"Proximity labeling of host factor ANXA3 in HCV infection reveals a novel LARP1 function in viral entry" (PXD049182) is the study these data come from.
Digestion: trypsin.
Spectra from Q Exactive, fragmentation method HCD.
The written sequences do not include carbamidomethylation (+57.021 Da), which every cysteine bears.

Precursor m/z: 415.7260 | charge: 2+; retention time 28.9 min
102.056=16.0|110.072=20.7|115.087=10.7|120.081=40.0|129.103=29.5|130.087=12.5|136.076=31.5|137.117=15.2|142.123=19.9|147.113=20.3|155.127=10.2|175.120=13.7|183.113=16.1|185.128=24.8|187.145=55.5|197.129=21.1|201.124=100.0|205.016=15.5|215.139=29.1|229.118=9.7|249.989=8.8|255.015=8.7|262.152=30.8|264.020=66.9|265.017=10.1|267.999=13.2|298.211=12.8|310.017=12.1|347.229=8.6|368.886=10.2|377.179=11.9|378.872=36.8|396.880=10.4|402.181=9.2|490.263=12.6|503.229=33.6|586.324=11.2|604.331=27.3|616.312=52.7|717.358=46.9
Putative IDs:
#1 ITLTCGR(+10.01) | very strong, 99%
Chemical formula: C27[13C]6H61N7[15N]4O11S | Mass error: +2.3 ppm | Explained intensity: 29% | Bond coverage: 5 of 6 | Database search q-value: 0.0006 | Measured neutral mass: 829.437 Da | Order not shown by the fragments: C5-G6
Peak identities: {"185.128": "y1", "187.145": "a2", "197.129": "b2-H2O", "215.139": "b2", "402.181": "y3", "503.229": "y4", "616.312": "y5", "717.358": "y6"}